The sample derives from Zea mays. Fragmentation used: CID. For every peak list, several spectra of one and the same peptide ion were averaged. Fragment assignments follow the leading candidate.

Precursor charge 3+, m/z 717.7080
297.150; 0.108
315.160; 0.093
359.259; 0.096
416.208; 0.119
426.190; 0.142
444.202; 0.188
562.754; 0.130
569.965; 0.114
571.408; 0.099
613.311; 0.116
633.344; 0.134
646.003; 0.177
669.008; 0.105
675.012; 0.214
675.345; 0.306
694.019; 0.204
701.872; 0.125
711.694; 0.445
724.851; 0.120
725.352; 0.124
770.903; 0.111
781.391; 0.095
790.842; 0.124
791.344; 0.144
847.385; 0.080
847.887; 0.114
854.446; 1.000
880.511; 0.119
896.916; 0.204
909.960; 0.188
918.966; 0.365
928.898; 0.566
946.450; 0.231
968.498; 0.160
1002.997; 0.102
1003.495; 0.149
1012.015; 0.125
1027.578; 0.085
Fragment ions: [(359.26, "y3"), (571.41, "y5"), (880.51, "y8"), (1027.58, "y9"), (633.34, "y11++"), (701.87, "y12++"), (854.45, "y15++"), (918.97, "y16++"), (968.50, "y17++"), (646.00, "y17+++"), (1012.02, "y18++"), (675.01, "y18+++"), (694.02, "y19+++"), (315.16, "b4"), (444.20, "b5"), (562.75, "b11++"), (790.84, "b15++"), (847.39, "b16++"), (896.92, "b17++"), (946.45, "b18++"), (1003.00, "b19++"), (909.96, "y16-H2O++"), (1003.50, "y18-NH3++"), (297.15, "b4-H2O"), (426.19, "b5-H2O"), (416.21, "a5"), (711.69, "p-H2O+++"), (675.35, "y18+++ iso1"), (791.34, "b15++ iso1"), (847.89, "b16++ iso1")]
Top candidate: AGSVEPAHHHTFGHDLVVIK
Est. probability: 0.99
Close rivals: none in contention
PTMs: none | Molecular formula: C97H147N29O27 | Theoretical neutral mass: 2150.1021 Da | Cleavages seen: 14 of 19 | Order taken from the database: P6-H8, H10-T11, G13-D15